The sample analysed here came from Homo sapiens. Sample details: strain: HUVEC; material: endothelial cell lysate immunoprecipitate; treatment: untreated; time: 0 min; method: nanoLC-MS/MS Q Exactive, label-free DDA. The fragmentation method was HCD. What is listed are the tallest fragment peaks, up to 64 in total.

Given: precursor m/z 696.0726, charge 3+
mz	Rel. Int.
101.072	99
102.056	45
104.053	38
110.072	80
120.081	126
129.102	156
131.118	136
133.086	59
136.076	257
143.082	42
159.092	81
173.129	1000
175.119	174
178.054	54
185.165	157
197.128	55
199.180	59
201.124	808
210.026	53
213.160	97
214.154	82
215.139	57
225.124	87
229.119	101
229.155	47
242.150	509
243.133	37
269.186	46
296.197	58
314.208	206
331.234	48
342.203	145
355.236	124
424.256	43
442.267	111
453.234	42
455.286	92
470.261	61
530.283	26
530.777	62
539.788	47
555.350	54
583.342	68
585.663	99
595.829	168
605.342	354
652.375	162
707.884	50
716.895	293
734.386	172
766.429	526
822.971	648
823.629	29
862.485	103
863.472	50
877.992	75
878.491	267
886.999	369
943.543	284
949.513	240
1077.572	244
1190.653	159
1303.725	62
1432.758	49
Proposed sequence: SLLQLVEILQSKEPAYVR [99%]
Monoisotopic mass: 2085.1834 Da
Bond coverage: 13 of 17
From protein: Unconventional myosin-Ic (MYO1C, O00159)
Organism: Homo sapiens
Neutral mass: 2085.196 Da
Residues whose order the peaks leave open: S1-L2, P14-V17
Explained peaks: 101.072: immonium Q | 102.056: immonium E | 136.076: immonium Y | 173.129: a2+ | 175.119: y1+ | 185.165: int(LV-CO) | 201.124: b2+ | 213.160: int(LV) | 214.154: int(LQ-CO) | 215.139: int(EI-CO) | 225.124: int(EI-H2O) | 229.119: int(VE) | 242.150: int(LQ) | 243.133: int(EI) | 296.197: b3-H2O+ | 314.208: b3+ | 342.203: int(LVE) | 355.236: int(LLQ) | 424.256: b4-H2O+ | 442.267: b4+ | 455.286: int(LVEI) | 470.261: int(QLVE) | 530.283: y9-H2O++ | 530.777: y9-NH3++ | 555.350: b5+ | 595.829: y10++ | 605.342: y5+ | 652.375: y11++ | 707.884: y12-H2O++ | 716.895: y12++ | 734.386: y6+ | 766.429: y13++ | 822.971: y14++ | 862.485: y7+ | 877.992: y15-H2O++ | 878.491: y15-NH3++ | 886.999: y15++ | 943.543: y16++ | 949.513: y8+ | 1077.572: y9+ | 1190.653: y10+